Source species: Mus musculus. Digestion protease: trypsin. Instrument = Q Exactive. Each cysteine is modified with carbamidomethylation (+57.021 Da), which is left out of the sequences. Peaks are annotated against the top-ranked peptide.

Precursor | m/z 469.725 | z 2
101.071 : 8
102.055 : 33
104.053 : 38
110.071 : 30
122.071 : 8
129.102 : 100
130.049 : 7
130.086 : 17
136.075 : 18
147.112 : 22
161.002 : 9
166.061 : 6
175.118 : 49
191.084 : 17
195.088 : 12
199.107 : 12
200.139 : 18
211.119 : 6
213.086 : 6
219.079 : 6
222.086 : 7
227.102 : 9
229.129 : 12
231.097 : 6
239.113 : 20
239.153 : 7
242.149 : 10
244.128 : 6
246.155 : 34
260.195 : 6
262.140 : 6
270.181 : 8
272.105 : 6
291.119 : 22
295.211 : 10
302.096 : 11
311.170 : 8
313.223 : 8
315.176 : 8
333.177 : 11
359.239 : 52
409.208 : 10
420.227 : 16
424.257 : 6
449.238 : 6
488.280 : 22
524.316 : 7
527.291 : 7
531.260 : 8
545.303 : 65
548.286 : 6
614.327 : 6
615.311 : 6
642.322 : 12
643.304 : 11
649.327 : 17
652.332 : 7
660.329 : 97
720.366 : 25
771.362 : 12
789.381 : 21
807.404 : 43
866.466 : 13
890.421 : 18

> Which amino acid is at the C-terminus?
K (lysine).

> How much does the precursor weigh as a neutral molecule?
From (m/z − 1.00728) × 2 we get 937.435 Da.

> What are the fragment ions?
147.112 = y1 +K, 260.195 = y2 +L, 420.227 = y3 +C, 548.286 = y4 +Q, 649.327 = y5 +T, 720.366 = y6 +A, 807.404 = y7 +S, 219.079 = b2 +MS, 129.102 = y1-H2O, 130.086 = y1-NH3, 531.260 = y4-NH3, 789.381 = y7-H2O, 272.105 = b3-H2O, 191.084 = a2, 101.071 = imm Q, 104.053 = imm M

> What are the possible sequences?
MSATQCLK
Confidence: 99%

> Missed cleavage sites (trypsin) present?
None present.

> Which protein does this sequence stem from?
Myosin light chain kinase 3 (Mylk3, Q3UIZ8), residues 735 to 742.